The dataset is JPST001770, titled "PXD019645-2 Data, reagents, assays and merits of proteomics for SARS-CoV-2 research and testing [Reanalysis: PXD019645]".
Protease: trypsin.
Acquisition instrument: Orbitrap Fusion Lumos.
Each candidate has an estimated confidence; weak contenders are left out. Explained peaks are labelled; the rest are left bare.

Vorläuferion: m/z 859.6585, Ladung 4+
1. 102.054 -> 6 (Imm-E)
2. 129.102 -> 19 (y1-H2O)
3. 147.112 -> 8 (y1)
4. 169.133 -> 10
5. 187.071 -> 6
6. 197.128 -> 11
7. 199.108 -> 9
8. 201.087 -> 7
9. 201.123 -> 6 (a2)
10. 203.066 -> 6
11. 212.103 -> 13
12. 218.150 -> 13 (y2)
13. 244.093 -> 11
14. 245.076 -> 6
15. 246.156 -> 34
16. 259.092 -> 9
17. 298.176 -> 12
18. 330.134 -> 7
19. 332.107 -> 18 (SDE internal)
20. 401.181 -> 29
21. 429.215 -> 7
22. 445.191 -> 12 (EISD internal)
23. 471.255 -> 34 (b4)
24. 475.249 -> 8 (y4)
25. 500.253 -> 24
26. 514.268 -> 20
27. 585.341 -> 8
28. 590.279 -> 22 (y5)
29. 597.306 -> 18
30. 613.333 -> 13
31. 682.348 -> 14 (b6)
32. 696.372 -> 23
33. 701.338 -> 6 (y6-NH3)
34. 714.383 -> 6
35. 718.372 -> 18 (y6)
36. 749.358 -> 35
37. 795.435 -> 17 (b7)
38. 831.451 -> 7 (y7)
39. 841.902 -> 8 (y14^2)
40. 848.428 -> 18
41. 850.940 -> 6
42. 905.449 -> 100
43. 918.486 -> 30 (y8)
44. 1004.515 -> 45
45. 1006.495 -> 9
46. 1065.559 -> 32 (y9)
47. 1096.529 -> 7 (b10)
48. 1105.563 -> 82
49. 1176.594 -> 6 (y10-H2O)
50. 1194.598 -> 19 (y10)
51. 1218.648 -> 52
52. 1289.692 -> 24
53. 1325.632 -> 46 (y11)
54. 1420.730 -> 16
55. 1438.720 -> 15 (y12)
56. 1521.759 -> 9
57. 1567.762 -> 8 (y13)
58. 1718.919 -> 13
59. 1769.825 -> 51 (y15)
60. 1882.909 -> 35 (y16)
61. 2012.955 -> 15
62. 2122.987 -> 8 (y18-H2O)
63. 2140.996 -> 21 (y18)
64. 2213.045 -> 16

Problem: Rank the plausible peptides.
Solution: LDKNPNLGEDQAEEISDELMEFSLKDQEAK
ID confidence: secure, 99%
Alternative assignments: nothing close

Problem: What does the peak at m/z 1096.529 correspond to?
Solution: The ion b10 accounts for m/z 1096.529: the first 10 residues (LDKNPNLGED), charge 1+.

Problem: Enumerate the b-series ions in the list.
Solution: b4, b6, b7 and b10.

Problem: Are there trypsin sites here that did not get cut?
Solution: The chain stayed uncut after K3 and K25, which makes 2.